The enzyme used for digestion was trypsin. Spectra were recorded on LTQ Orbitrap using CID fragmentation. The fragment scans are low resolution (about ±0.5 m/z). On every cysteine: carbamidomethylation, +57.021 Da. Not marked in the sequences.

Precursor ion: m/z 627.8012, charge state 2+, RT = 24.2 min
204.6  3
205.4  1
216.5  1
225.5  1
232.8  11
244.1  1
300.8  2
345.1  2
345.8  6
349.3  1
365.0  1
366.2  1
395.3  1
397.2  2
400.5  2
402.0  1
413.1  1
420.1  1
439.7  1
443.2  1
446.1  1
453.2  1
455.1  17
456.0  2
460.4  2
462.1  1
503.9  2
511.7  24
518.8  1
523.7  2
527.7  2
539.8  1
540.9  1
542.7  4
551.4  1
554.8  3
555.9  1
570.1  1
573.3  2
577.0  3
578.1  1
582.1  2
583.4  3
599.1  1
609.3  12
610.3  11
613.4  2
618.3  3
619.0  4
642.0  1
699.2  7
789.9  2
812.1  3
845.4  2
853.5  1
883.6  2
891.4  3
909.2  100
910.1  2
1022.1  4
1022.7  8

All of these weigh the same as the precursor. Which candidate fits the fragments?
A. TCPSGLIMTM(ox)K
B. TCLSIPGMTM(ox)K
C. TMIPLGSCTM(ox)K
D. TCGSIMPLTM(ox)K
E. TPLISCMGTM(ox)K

Answer: C

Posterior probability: 99%
Marked peaks:
812.1 → y7
909.2 → y8 +P
455.1 → y8++
1022.1 → y9 +I
511.7 → y9++
577.0 → y10++ +M
232.8 → b2 +TM
345.8 → b3 +I
891.4 → y8-H2O
910.1 → y8 isotope